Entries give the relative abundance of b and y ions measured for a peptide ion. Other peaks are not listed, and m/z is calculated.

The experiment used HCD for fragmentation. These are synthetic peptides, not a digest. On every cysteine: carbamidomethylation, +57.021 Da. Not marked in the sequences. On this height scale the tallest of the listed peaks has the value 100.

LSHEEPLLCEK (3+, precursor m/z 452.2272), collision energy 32
147.11 30 y1+
201.12 16 b2+
275.14 3 y4++
276.16 15 y2+
298.64 3 b5++
338.18 13 b3+
347.16 30 b6++
380.21 8 y6++
436.19 62 y3+
467.22 19 b4+
549.27 100 y4+
596.27 55 b5+
621.30 3 y10++
662.35 22 y5+
693.32 25 b6+
759.41 13 y6+
806.40 15 b7+
1017.49 3 y8+

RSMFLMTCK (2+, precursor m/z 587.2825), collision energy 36
147.11 53 y1+
307.14 69 y2+
375.18 5 b3+
408.19 30 y3+
434.21 5 b7++
522.25 35 b4+
539.23 5 y4+
635.33 100 b5+
652.32 4 y5+
766.37 67 b6+
867.42 41 b7+
1027.45 13 b8+

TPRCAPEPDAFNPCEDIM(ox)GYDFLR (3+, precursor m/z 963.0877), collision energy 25
175.12 6 y1+
199.11 1 b2+
288.20 4 y2+
342.17 1 b6++
355.21 1 b3+
406.69 2 b7++
435.27 8 y3+
455.22 1 b8++
459.21 2 y7++
512.73 9 b9++
515.24 1 b4+
515.75 2 y8++
548.25 28 b10++
550.30 10 y4+
573.27 1 y9++
586.28 13 b5+
621.78 21 b11++
637.79 1 y10++
678.80 29 b12++
683.33 1 b6+
713.36 4 y5+
717.81 3 y11++
727.33 3 b13++
766.33 100 y12++
770.38 22 y6+
807.35 3 b14++
812.37 35 b7+
823.35 15 y13++
871.87 4 b15++
896.89 1 y14++
917.42 22 y7+
929.38 7 b16++
932.41 1 y15++
985.92 5 b17++
1024.45 9 b9+
1030.50 8 y8+
1038.45 9 y17++
1059.44 3 b18++
1095.49 14 b10+
1145.53 11 y9+
1151.49 1 y19++
1169.48 1 b20++
1227.00 1 b21++
1242.56 16 b11+
1274.57 9 y10+
1356.60 36 b12+
1434.60 5 y11+
1531.66 33 y12+
1645.70 5 y13+

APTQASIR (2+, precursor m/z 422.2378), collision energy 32
169.10 19 b2+
175.12 12 y1+
270.14 4 b3+
287.67 2 y5++
288.20 3 y2+
338.19 3 y6++
375.24 16 y3+
386.72 57 y7++
398.20 3 b4+
446.27 53 y4+
469.24 1 b5+
574.33 61 y5+
675.38 100 y6+
772.43 11 y7+

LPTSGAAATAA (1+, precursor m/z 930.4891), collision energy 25
527.28 41 b6+
532.27 7 y7+
598.32 71 b7+
669.36 100 b8+
770.40 64 b9+
817.41 15 y10+
841.44 78 b10+

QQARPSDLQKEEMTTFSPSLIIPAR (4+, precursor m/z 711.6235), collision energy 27
175.12 11 y1+
343.21 56 y3+
433.78 100 y8++
456.29 65 y4+
477.29 21 y9++
484.26 8 b4+
569.38 93 y5+
630.97 3 b16+++
659.98 8 b17+++
682.46 30 y6+
705.85 4 b12++
721.34 4 b19+++
769.49 35 y7+
771.37 7 b13++
783.37 8 b7+
821.90 7 b14++
834.43 4 b22+++
866.55 70 y8+
872.42 22 b15++
890.46 7 b24+++
896.46 5 b8+
945.95 27 b16++
953.58 22 y9+
989.47 31 b17++
1024.52 16 b9+
1081.51 11 b19++
1138.05 8 b20++
1194.60 6 b21++

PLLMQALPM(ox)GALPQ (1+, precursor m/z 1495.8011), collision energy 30
211.14 28 b2+
244.13 36 y2+
324.23 50 b3+
357.21 15 y3+
455.27 23 b4+
583.33 27 b5+
654.36 100 b6+
729.36 82 y7+
767.45 52 b7+

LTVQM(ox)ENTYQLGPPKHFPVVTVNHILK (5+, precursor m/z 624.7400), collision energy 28
147.11 26 y1+
187.14 49 y3++
215.14 58 b2+
260.20 23 y2+
373.28 5 y3+
373.90 11 y10+++
412.75 18 y7++
442.27 21 b4+
462.29 15 y8++
510.34 8 y4+
560.35 100 y10++
576.01 40 y15+++
589.30 19 b5+
595.02 77 y16+++
618.65 9 b16+++
632.71 76 y17+++
633.88 16 y11++
675.40 49 y18+++
723.45 15 y6+
729.75 31 y19+++
763.44 27 y20+++
814.99 16 y14++
824.50 68 y7+
832.39 19 b7+
863.51 24 y15++
892.02 47 y16++
893.48 17 y23+++
923.57 52 y8+
933.43 33 b8+
948.56 18 y17++
1119.69 32 y10+

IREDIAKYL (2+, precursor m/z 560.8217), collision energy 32
132.10 3 y1+
270.19 2 b2+
295.17 37 y2+
399.24 2 b3+
413.74 2 b7++
423.26 6 y3+
494.30 1 y4+
495.27 50 b8++
504.28 10 y8++
514.26 33 b4+
627.35 29 b5+
698.38 92 b6+
826.48 100 b7+
851.45 1 y7+
989.54 2 b8+
1007.55 2 y8+

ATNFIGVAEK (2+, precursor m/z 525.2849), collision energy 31
147.11 11 y1+
173.09 25 b2+
276.16 10 y2+
287.14 17 b3+
308.69 1 y6++
347.19 29 y3+
382.22 1 y7++
434.20 12 b4+
439.24 1 y8++
446.26 9 y4+
489.77 1 y9++
503.28 100 y5+
547.29 1 b5+
604.31 1 b6+
616.37 78 y6+
703.38 1 b7+
763.43 48 y7+
774.41 2 b8+
877.48 59 y8+
978.53 4 y9+

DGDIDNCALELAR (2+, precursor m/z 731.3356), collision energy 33
173.06 20 b2+
175.12 18 y1+
246.16 21 y2+
288.08 100 b3+
359.24 29 y3+
401.17 6 b4+
416.72 1 y7++
473.74 1 y8++
488.28 34 y4+
516.19 6 b5+
587.80 1 y10++
601.37 29 y5+
630.24 3 b6+
672.40 38 y6+
790.27 2 b7+
832.43 29 y7+
861.30 1 b8+
946.48 36 y8+
974.39 1 b9+
1061.50 72 y9+
1103.43 1 b10+
1174.59 6 y10+
1216.52 1 b11+
1289.62 1 y11+

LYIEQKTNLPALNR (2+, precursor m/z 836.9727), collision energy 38
175.12 37 y1+
277.15 100 b2+
289.16 8 y2+
390.24 12 b3+
402.25 6 y3+
473.28 7 y4+
513.81 5 y9++
519.28 8 b4+
552.31 2 b9++
570.34 94 y5+
647.34 2 b5+
683.42 22 y6+
698.90 3 y12++
775.43 1 b6+
780.43 8 y13++
797.46 38 y7+
876.48 2 b7+
898.51 92 y8+
990.53 2 b8+
1026.61 49 y9+
1103.61 1 b9+
1154.66 32 y10+
1283.71 36 y11+
1396.79 12 y12+
1559.85 1 y13+

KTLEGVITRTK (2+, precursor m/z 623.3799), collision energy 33
147.11 49 y1+
230.15 15 b2+
343.23 5 b3+
404.26 7 y3+
472.28 5 b4+
505.31 14 y4+
550.33 7 b10++
559.33 26 y10++
618.39 34 y5+
628.37 10 b6+
717.46 12 y6+
741.45 6 b7+
774.48 100 y7+
903.53 69 y8+
1016.61 79 y9+
1099.65 13 b10+
1117.66 71 y10+

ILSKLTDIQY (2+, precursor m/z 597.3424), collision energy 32
182.08 54 y1+
227.18 31 b2+
310.14 17 y2+
314.21 4 b3+
386.23 8 b7++
442.30 11 b4+
442.78 4 b8++
555.39 18 b5+
656.43 12 b6+
771.46 100 b7+
884.55 47 b8+
967.51 31 y8+
1012.60 6 b9+
1080.59 8 y9+